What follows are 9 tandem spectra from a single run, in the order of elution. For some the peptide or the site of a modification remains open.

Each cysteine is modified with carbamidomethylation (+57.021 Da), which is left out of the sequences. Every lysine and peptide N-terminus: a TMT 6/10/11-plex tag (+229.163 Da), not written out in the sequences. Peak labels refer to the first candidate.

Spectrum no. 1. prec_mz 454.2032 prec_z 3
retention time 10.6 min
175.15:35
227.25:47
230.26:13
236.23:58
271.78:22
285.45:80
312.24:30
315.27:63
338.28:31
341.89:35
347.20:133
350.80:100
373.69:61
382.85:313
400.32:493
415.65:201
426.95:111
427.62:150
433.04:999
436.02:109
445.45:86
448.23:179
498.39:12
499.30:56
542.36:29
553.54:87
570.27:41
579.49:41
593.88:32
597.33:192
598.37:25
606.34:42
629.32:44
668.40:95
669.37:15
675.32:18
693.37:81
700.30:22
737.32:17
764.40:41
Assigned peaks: [(175.15, "y1"), (312.24, "y2"), (606.34, "y4"), (693.37, "y5"), (347.20, "y5^2"), (764.40, "y6"), (382.85, "y6^2"), (597.33, "b3"), (668.40, "b4"), (593.88, "b8^2"), (338.28, "y5-H2O^2"), (373.69, "y6-H2O^2"), (400.32, "b2-H3PO4"), (499.30, "b3-H3PO4"), (448.23, "prec-H2O^3"), (598.37, "b3 iso1"), (669.37, "b4 iso1")]
Proposed sequence: S[Phospho]TVASM[Oxidation]M[Oxidation]HR (probable, 85%); or ST[Phospho]VASM[Oxidation]M[Oxidation]HR (outside chance, 15%)
Localization is not certain.
Modifications: phosphorylation on S1, oxidation on M6 and oxidation on M7
Calculated mass: 1359.5879 Da
Order taken from the database: S1-V3

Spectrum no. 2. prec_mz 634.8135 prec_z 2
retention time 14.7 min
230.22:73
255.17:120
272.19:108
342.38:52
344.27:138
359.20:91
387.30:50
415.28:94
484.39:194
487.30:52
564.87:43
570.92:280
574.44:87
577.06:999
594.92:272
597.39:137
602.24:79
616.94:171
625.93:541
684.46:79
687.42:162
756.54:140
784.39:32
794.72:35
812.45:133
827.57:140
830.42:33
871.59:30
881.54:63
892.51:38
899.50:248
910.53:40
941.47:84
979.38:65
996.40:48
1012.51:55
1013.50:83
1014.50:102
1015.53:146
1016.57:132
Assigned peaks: [(272.19, "y2"), (359.20, "y3"), (487.30, "y4"), (574.44, "y5"), (687.42, "y6"), (344.27, "b1"), (415.28, "b2"), (910.53, "b6"), (255.17, "y2-NH3"), (756.54, "y7-H3PO4"), (827.57, "y8-H3PO4"), (484.39, "b3-H3PO4"), (597.39, "b4-H3PO4"), (684.46, "b5-H3PO4"), (812.45, "b6-H3PO4"), (892.51, "b6-H2O"), (899.50, "b7-H3PO4"), (979.38, "b7-H2O"), (387.30, "a2"), (625.93, "prec-H2O^2")]
Proposed sequence: NAS[Phospho]LSQSPR (secure, 99%)
Modifications: phosphorylation on S3
Calculated mass: 1267.6125 Da
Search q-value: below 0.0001
Order taken from the database: P8-R9

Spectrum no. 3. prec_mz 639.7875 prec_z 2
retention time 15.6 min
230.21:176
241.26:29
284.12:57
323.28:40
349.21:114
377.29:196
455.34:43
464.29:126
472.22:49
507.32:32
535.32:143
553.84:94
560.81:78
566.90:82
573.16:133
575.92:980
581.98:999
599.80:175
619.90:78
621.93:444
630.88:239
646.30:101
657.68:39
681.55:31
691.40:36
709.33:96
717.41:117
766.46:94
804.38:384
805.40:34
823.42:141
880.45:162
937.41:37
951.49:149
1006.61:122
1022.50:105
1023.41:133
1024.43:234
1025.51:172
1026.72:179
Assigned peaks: [(377.29, "b1"), (464.29, "b2"), (535.32, "b3"), (709.33, "b5"), (766.46, "b6"), (823.42, "b7"), (880.45, "b8"), (937.41, "b9"), (472.22, "y6-H3PO4"), (646.30, "y8-H3PO4"), (717.41, "y9-H3PO4"), (804.38, "y10-H3PO4"), (691.40, "b5-H2O"), (1006.61, "b10-H3PO4"), (349.21, "a1"), (507.32, "a3"), (630.88, "prec-H2O^2")]
Proposed sequence: FSASSGGGGS[Phospho]R (secure, 99%)
Modifications: phosphorylation on S10
Calculated mass: 1277.5604 Da
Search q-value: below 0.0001
Order taken from the database: S10-R11

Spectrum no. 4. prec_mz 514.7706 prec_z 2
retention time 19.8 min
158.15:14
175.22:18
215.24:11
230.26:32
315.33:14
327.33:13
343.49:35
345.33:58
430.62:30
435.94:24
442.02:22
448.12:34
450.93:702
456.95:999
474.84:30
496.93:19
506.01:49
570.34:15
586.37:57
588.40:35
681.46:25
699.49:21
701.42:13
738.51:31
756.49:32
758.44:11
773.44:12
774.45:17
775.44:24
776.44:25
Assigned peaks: [(175.22, "y1"), (345.33, "y3"), (343.49, "b1"), (430.62, "b2"), (588.40, "y6-H3PO4"), (586.37, "b4-H3PO4"), (699.49, "b5-H3PO4"), (756.49, "b6-H3PO4"), (506.01, "prec-H2O^2")]
Proposed sequence: LSSS[Phospho]LGR (uncertain, 55%); or LSS[Phospho]SLGR (outside chance, 15%); or LS[Phospho]SSLGR (outside chance, 10%); or ISSS[Phospho]LGR (outside chance, 5%)

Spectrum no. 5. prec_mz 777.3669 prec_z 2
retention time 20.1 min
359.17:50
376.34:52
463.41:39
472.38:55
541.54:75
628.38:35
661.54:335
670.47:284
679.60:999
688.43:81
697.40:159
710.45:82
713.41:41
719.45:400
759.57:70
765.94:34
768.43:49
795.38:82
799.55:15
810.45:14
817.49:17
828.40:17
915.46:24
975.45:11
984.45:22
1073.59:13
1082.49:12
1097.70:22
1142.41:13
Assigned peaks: [(376.34, "y1"), (463.41, "y2"), (661.54, "y4"), (915.46, "y6"), (472.38, "b2"), (810.45, "y5-H2O"), (817.49, "y6-H3PO4"), (984.45, "y7-H3PO4"), (1097.70, "y8-H3PO4"), (628.38, "b4-H3PO4"), (795.38, "b5-H3PO4"), (768.43, "prec-H2O^2")]
Proposed sequence: EIS[Phospho]SS[Phospho]PTSK (probable, 90%); or EISS[Phospho]S[Phospho]PTSK (outside chance, 5%)
Localization is not certain.
Modifications: phosphorylation on S3 and phosphorylation on S5
Calculated mass: 1552.7193 Da
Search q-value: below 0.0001
Order taken from the database: E1-I2, S4-S5, P6-T7

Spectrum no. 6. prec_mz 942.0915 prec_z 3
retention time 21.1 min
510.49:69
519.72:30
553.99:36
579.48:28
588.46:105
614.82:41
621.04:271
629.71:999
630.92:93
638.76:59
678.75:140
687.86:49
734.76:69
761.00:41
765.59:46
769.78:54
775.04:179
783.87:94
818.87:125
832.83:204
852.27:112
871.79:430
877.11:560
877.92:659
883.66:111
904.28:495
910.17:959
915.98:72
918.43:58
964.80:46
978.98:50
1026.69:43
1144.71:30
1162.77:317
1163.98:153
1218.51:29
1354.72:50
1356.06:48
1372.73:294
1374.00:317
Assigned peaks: [(1162.77, "y11"), (1372.73, "y13"), (904.28, "y16^2")]
Proposed sequence: EQGTESRS[Phospho]ST[Phospho]PLPTISSSAENTR (outside chance, 10%); or EQGTES[Phospho]RSST[Phospho]PLPTISSSAENTR (outside chance, 10%); or EQGTESRSS[Phospho]T[Phospho]PLPTISSSAENTR (outside chance, 10%); or EQGTES[Phospho]RS[Phospho]STPLPTISSSAENTR (outside chance, 5%)
Localization is not certain.

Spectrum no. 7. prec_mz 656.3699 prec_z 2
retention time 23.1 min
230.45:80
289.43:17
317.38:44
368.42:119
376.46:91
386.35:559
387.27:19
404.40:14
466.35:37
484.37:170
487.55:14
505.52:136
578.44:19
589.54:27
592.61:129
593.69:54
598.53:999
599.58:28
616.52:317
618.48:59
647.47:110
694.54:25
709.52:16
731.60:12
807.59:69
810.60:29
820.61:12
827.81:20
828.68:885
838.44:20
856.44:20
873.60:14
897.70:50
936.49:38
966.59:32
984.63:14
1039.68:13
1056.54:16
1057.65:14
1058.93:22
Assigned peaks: [(376.46, "y1"), (505.52, "y2"), (618.48, "y3"), (828.68, "y5"), (317.38, "b1"), (484.37, "b2"), (694.54, "b4"), (807.59, "b5"), (936.49, "b6"), (810.60, "y5-H2O"), (897.70, "y6-H3PO4"), (386.35, "b2-H3PO4"), (466.35, "b2-H2O"), (709.52, "b5-H3PO4"), (647.47, "prec-H2O^2"), (387.27, "b2-H3PO4 iso1")]
Proposed sequence: SS[Phospho]PLIEK (secure, 98%)
Modifications: phosphorylation on S2
Calculated mass: 1310.7253 Da
Order taken from the database: P3-L4

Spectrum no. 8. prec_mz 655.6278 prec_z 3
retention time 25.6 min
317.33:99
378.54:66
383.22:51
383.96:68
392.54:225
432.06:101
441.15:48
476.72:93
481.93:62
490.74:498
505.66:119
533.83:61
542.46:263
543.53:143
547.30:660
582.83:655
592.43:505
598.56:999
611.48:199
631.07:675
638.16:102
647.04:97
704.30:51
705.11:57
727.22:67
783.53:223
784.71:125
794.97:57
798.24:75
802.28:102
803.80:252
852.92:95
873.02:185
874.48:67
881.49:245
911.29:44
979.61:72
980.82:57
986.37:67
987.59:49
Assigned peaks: [(802.28, "y7"), (986.37, "y9"), (317.33, "b1"), (542.46, "b3"), (783.53, "b6"), (979.61, "b8"), (490.74, "b8^2"), (547.30, "b9^2"), (582.83, "b10^2"), (647.04, "b11^2"), (704.30, "y7-H3PO4"), (638.16, "b11-H2O^2"), (803.80, "b14-H3PO4^2"), (784.71, "b6 iso1")]
Proposed sequence: SPQGPSPVLAEDS[Phospho]EGEG (probable, 90%)
Modifications: phosphorylation on S13
Calculated mass: 1963.8615 Da
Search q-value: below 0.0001
Order taken from the database: P2-Q3, G4-S6, P7-V8, D12-G17

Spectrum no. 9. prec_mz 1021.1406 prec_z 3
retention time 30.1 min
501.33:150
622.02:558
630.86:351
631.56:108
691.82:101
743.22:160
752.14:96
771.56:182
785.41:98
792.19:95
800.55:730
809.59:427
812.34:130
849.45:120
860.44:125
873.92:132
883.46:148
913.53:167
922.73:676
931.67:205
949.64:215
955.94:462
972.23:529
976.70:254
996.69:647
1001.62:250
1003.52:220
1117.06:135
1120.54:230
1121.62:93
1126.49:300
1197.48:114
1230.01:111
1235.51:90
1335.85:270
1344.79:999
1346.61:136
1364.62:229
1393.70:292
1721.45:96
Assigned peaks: [(860.44, "y7"), (1120.54, "y9"), (1235.51, "y10"), (1364.62, "y11"), (1001.62, "b4"), (501.33, "b4^2"), (792.19, "b9^2"), (849.45, "b10^2"), (691.82, "b13^3"), (1393.70, "b19^2"), (1346.61, "y11-H2O"), (622.02, "b7-H3PO4^2"), (743.22, "b9-H3PO4^2"), (800.55, "b10-H3PO4^2"), (922.73, "b12-H3PO4^2"), (1117.06, "b15-H3PO4^2"), (1344.79, "b19-H3PO4^2"), (1121.62, "y9 iso1")]
Proposed sequence: KREEGS[Phospho]DIEDEDMEELLNDTR (secure, 99%)
Modifications: phosphorylation on S6
Calculated mass: 3060.4001 Da
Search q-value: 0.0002
Order taken from the database: K1-E4, G5-E9, E15-D19, T20-R21

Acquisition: The sample material stems from Homo sapiens. Recorded for this sample: strain: ALL-5 primary acute lymphoblastic leukemia cells; material: cells (G1 phase, elutriated); health: acute lymphoblastic leukemia; medium: Iscove's Modified Dulbecco's Medium with supplements; extract: phosphopeptide enriched (TiO2 and Fe-NTA). Digestion protease: trypsin. The instrument in this experiment was Orbitrap Fusion Lumos. Fragments were measured at unit resolution, so match them within 0.5 m/z.